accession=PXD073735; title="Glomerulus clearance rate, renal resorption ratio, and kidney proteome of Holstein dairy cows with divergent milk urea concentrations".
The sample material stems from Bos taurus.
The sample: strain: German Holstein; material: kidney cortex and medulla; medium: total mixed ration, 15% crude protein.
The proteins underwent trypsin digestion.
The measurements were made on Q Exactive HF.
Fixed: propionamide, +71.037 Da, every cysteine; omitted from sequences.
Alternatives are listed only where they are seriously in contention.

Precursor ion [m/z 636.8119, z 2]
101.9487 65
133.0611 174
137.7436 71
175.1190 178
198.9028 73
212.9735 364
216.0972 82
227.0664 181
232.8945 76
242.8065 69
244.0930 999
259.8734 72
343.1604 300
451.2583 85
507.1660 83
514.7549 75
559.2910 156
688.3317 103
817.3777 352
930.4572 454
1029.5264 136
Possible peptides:
- DQVLEEQQQR (near certain, 99%)
Modified residues: none; Monoisotopic mass: 1271.6106 Da; Error: -1.1 ppm; Share of listed intensity explained: 71%; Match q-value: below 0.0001; From protein: Large ribosomal subunit protein uL23m (MRPL23, A0AAA9TWF5); Organism: Bos taurus; Residues the ladder does not order: D1-Q2
Marked peaks: 175.12 y1 +R, 559.29 y4 +QQQ, 688.33 y5 +E, 817.38 y6 +E, 930.46 y7 +L, 1029.53 y8 +V, 244.09 b2 +DQ, 343.16 b3 +V, 227.07 b2-NH3, 216.10 a2